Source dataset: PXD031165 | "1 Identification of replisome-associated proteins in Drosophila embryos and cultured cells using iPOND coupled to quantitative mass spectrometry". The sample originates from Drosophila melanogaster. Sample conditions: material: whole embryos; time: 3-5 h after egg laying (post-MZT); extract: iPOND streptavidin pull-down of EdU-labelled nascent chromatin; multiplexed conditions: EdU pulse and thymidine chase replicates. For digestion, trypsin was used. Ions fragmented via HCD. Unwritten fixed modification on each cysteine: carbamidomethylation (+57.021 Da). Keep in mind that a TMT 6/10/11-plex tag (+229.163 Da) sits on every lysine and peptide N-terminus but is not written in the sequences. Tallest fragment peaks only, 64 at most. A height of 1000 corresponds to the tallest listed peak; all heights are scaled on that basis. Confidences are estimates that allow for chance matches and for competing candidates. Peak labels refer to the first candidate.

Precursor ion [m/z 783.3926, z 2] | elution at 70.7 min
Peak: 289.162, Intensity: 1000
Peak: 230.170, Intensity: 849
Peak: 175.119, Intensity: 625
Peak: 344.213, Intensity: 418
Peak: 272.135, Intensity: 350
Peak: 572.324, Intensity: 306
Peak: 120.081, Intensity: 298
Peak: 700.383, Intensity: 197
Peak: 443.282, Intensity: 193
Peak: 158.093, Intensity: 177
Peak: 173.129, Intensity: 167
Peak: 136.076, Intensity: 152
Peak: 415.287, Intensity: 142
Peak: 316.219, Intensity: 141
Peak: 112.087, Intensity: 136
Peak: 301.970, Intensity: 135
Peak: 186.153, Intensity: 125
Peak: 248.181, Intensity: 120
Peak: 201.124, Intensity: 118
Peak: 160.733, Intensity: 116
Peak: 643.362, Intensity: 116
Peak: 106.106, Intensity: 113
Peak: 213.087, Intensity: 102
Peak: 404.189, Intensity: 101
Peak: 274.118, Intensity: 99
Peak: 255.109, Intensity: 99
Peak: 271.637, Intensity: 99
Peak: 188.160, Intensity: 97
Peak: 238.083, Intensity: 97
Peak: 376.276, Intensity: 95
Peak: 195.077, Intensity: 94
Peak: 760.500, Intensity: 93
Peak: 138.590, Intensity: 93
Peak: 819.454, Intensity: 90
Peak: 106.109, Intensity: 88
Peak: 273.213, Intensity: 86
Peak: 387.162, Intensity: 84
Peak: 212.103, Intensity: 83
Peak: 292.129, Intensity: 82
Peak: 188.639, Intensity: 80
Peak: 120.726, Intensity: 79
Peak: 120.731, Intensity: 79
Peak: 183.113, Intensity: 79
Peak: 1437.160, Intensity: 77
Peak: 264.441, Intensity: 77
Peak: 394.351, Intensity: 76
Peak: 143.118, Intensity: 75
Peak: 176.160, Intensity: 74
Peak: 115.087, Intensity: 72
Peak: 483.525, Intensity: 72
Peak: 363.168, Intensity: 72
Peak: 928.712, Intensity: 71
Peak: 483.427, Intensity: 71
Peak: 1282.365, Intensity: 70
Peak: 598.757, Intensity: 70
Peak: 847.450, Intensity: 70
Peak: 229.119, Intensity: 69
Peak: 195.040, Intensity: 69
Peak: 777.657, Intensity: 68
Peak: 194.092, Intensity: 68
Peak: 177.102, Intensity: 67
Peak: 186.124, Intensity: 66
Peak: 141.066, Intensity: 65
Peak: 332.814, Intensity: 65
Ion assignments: imm. R-NH3 at 112.09, imm. F at 120.08, y1-NH3 at 158.09, int SL-CO at 173.13, y1 at 175.12, int SL-H2O at 183.11, int SL at 201.12, int VE at 229.12, cleaved tag at 230.17, y2-NH3 at 272.14, int GFS-H2O at 274.12, y2 at 289.16, int GFS at 292.13, a1 at 316.22, b1 at 344.21, int AGFS at 363.17, y3-NH3 at 387.16, y3 at 404.19, a2 at 415.29, b2 at 443.28, b3 at 572.32, b4 at 643.36, b5 at 700.38, a6 at 819.45, b6 at 847.45
Matches:
- NVEAGFSLDDNR, 99%
Formula: C63[13C]4H105N18[15N]O24 | Monoisotopic mass: 1564.7684 Da | Explained intensity: 64% | Bond coverage: 9 of 11 | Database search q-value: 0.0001 | Protein: Claspin (Claspin, Q8IRB5) | Protein's organism: Drosophila melanogaster | Observed mass: 1564.771 Da | Order taken from the database: S7-D9